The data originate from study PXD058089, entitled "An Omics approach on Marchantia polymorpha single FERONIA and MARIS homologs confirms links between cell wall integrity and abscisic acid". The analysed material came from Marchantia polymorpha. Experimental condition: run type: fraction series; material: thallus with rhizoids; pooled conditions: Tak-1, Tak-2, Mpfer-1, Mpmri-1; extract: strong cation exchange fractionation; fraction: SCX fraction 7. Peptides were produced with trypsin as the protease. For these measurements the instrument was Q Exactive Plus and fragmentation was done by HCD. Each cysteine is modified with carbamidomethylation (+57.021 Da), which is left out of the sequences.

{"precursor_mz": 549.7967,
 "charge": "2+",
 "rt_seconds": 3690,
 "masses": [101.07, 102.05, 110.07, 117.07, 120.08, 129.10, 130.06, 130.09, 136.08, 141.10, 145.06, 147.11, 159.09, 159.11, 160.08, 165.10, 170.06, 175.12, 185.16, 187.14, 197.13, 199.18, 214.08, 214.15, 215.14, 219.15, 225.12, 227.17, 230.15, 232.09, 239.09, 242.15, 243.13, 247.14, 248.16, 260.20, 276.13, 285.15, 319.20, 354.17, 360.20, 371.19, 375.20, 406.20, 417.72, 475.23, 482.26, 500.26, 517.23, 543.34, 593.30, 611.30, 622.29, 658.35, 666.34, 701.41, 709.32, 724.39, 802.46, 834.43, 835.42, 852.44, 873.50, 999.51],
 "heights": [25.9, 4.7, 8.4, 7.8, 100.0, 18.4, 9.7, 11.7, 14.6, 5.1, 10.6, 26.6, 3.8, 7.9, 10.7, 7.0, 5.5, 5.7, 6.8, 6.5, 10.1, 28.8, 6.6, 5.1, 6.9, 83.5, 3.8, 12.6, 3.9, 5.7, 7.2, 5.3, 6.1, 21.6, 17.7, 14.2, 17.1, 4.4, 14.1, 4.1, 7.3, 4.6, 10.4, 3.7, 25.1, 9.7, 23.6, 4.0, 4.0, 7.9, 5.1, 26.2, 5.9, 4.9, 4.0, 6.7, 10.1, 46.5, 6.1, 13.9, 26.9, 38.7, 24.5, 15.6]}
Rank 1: VFQIEYATK
Match confidence: firm, 99%
Runners-up: nothing close
Formula: C52H79N11O15
Precursor error: +2.9 ppm
Matched intensity: 69%
Bonds covered: 8 of 8
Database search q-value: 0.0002
Source protein: Proteasome subunit alpha type (MARPO_0008s0273, A0A2R6XN50)
Observed mass: 1097.579 Da
Order not fixed by the main ion series: none
Ions assigned:
ion	m/z
imm. Q	101.07
imm. E	102.05
imm. F	120.08
y1-H2O	129.10
y1-NH3	130.09
imm. Y	136.08
y1	147.11
internal QI-CO	214.15
internal IE-CO	215.14
a2	219.15
internal IE-H2O	225.12
y2-H2O	230.15
internal QI	242.15
internal IE	243.13
b2	247.14
y2	248.16
internal FQ	276.13
y3	319.20
internal QIE	371.19
b3	375.20
internal IEY	406.20
y7-H2O²⁺	417.72
y4	482.26
y8²⁺	500.26
y5-H2O	593.30
y5	611.30
y6	724.39
y7-H2O	834.43
y7-NH3	835.42
y7	852.44
y8	999.51